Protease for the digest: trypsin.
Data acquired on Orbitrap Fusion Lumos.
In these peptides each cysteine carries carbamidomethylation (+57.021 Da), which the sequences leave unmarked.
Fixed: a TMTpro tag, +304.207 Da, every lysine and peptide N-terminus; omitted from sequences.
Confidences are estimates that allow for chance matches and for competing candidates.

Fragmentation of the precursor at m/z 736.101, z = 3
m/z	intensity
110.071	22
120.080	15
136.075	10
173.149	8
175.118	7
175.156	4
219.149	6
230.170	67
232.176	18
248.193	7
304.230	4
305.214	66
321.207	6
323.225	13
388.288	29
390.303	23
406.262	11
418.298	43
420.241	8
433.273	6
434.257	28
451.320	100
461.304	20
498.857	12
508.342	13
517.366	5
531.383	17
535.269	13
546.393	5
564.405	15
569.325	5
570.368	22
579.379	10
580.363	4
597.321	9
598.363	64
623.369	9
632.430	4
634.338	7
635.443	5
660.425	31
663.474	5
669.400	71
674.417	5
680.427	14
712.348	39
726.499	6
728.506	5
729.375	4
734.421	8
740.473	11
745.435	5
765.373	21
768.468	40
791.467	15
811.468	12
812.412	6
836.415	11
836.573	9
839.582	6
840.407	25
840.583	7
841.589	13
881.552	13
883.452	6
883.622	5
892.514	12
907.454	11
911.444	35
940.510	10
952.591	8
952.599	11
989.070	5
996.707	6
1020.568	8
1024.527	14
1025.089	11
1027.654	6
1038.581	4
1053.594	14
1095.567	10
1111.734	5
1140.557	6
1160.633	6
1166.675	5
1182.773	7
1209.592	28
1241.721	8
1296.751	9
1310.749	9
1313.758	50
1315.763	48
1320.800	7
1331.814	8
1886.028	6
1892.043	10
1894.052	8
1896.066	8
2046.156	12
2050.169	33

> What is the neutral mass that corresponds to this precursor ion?
Mass (neutral) 2205.281 Da, computed as (m/z − 1.00728) × 3.

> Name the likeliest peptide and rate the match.
1) EYDQALADLKK, probability 99%

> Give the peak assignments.
451.32 y1, 883.62 y2, 996.71 y3, 498.86 y3^2, 1111.73 y4, 1182.77 y5, 434.26 b1, 597.32 b2, 712.35 b3, 840.41 b4, 911.44 b5, 1024.53 b6, 1095.57 b7, 406.26 a1, 569.33 a2, 812.41 a4, 883.45 a5, 136.08 imm. Y, 305.21 intact tag